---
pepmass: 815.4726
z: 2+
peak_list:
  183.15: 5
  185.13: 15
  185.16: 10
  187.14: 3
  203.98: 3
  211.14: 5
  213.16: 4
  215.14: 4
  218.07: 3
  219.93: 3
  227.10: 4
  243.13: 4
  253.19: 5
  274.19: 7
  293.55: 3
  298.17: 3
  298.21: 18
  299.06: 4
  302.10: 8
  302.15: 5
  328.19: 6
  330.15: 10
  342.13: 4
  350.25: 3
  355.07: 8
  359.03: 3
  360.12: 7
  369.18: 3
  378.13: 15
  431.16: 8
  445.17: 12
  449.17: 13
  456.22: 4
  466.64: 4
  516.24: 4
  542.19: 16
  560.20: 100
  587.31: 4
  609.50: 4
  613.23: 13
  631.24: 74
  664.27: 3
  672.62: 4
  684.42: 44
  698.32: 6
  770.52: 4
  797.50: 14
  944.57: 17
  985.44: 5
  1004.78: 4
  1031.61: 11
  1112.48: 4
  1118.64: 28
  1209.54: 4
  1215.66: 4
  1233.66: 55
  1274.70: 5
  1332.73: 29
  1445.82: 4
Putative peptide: ALLVDSSFIPLWIR
Reliability: 99%
PTMs: none; Formula: C79H124N18O19; Precursor mass error: +1.0 ppm; Explained intensity: 36%; Bond coverage: 8 of 13; Source protein: Pre-mRNA-splicing factor CLF1 (CLF1, Q12309); Organism: Saccharomyces cerevisiae; Stretches of unproven order: A1-L2, P10-R14
Identified fragments: b2 (185.13), b3 (298.21), LVD internal (328.19), y5 (684.42), y6 (797.50), y7 (944.57), y8 (1031.61), y9 (1118.64), y10-H2O (1215.66), y10 (1233.66), y11 (1332.73), y12 (1445.82)

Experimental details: Source organism: Saccharomyces cerevisiae. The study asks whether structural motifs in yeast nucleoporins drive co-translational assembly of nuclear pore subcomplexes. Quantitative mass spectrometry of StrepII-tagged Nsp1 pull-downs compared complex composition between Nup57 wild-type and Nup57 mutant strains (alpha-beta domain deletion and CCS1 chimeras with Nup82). Sample conditions: material: affinity pull-down eluate. Proteolytic enzyme: trypsin. The spectra were recorded on Orbitrap Fusion Lumos. Fragment m/z values are singly charged equivalents where a charge could be assigned, and as recorded otherwise.